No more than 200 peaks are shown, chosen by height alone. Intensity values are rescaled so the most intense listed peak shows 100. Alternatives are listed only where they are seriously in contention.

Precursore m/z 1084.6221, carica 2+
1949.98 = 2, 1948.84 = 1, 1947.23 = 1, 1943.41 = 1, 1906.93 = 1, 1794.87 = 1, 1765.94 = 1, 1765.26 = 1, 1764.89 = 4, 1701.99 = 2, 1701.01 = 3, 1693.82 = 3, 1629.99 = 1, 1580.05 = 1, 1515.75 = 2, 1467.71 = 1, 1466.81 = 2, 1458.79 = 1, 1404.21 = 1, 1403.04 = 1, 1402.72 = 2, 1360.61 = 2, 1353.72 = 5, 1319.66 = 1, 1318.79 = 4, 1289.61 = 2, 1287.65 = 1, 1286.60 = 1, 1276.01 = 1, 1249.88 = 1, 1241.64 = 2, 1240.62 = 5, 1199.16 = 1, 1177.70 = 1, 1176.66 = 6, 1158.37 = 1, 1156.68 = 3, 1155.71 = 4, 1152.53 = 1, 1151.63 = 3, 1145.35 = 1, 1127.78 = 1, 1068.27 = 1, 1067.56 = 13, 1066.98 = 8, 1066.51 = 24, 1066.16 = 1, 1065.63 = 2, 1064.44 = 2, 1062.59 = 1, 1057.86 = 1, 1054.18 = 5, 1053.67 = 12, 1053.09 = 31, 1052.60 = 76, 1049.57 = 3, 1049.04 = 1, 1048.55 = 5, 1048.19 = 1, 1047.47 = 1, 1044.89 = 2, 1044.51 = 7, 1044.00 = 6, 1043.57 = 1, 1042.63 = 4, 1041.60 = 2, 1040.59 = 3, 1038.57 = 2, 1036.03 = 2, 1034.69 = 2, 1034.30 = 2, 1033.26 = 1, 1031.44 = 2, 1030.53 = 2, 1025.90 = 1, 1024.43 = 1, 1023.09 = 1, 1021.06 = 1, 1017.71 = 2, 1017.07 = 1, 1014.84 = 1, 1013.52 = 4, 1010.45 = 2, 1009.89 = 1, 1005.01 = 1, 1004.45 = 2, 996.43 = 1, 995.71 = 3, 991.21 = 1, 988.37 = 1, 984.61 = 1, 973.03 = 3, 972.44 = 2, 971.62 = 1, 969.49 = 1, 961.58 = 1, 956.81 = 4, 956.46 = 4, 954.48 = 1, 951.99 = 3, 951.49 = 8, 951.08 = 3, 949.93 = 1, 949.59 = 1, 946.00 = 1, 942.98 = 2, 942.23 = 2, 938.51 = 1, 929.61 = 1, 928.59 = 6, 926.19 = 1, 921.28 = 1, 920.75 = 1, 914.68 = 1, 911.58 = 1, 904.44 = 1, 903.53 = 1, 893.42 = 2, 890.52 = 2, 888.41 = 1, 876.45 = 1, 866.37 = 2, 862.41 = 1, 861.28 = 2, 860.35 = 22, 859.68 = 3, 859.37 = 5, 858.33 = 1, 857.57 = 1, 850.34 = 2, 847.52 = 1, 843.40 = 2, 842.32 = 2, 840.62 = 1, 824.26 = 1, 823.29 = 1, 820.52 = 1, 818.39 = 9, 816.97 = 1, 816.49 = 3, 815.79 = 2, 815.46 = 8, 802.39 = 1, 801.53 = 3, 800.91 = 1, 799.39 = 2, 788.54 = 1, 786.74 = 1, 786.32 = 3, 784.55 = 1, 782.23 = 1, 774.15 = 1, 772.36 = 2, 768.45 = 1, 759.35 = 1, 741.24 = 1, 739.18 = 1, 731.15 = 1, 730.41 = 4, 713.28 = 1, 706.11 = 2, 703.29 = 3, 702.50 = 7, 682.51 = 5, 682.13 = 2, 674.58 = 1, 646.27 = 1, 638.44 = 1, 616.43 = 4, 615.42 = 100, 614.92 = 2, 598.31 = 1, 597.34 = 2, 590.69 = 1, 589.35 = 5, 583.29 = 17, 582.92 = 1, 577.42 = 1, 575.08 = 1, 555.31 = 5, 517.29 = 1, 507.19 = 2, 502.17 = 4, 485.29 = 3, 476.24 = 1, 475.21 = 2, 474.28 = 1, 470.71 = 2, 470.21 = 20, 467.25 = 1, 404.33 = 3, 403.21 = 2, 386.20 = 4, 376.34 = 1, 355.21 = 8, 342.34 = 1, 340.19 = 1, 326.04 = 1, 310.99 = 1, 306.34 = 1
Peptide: [TMTpro]-VANILINLYGM[Oxidation]TAVLSR
Match probability: 90%
Matched intensity: 10%; Bond coverage: 9 of 16; Taxon: Homo sapiens
Matched peaks:
b1	404.33
b3	589.35
b4	702.50
b5	815.46
y8	850.34
b6	928.59
b6 M+1	929.61
y9	1013.52
b7	1042.63
b7 M+1	1043.57
b8	1155.71
b8 M+1	1156.68
y11	1240.62
y11 M+1	1241.64
b9	1318.79
b9 M+1	1319.66
y12	1353.72
y13	1466.81
y13 M+1	1467.71
y15	1693.82
y16	1764.89

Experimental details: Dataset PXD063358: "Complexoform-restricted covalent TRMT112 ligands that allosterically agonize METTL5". The sample is from Homo sapiens. Sample details: strain: Ramos; material: cells; extract: streptavidin enrichment of probe-labelled proteins (protein-directed ABPP); method: TMT multiplex, MS3, Orbitrap; multiplexed conditions: DMSO or competitors FWG-1A, FWG-1B, FWG-2A, FWG-2B (50 µM, 3 h) followed by alkyne probes FWG-3A, FWG-3B, FWG-4A, FWG-4B (10 µM, 1 h); fraction: 03. Protein cleavage by trypsin. Fragmentation method: CID. Fragment m/z values are accurate only to about 0.5.